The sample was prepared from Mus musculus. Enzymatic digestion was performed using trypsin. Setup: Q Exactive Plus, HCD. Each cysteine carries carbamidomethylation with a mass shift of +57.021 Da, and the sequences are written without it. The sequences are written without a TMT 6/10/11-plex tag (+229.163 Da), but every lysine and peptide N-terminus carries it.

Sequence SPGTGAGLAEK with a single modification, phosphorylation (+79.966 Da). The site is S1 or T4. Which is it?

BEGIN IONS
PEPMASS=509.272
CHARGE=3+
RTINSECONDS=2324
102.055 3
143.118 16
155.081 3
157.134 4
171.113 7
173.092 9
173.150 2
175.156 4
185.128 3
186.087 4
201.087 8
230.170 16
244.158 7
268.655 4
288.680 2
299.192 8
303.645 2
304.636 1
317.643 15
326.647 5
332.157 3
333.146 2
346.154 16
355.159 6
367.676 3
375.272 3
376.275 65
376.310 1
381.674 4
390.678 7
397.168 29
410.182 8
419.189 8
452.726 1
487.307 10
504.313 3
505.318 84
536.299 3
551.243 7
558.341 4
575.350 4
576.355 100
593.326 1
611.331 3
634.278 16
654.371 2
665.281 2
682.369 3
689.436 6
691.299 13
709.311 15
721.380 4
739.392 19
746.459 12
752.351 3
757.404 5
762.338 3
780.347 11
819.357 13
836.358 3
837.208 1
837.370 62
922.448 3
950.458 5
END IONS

The residue carrying it is S1: S[+79.9663]PGTGAGLAEK. The evidence from b1 at 397.168 and b3 at 551.243 fits S1 and not T4.

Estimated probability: 99%
Identified fragments: 576.36 (y3), 505.32 (y2), 376.28 (y1), 837.37 (b7), 397.17 (b1), 739.39 (b7-H3PO4), 230.17 (tag ion), 143.12 (int GL-CO), 634.28 (b4-H2O), 709.31 (b5), 691.30 (b5-H2O), 819.36 (b7-H2O), 746.46 (y5), 780.35 (b6), 487.31 (y2-H2O), 173.09 (int AE-CO), 201.09 (int AE), 244.16 (y2-H2O 2+), 171.11 (int GL), 551.24 (b3), 689.44 (y4), 950.46 (b8), 157.13 (int LA-CO), 186.09 (int GAG), 558.34 (y3-H2O), 682.37 (b6-H3PO4), 185.13 (int LA), 611.33 (b5-H3PO4), 155.08 (int PG), 752.35 (a6), 102.06 (imm. E), 762.34 (b6-H2O), 288.68 (y3 2+)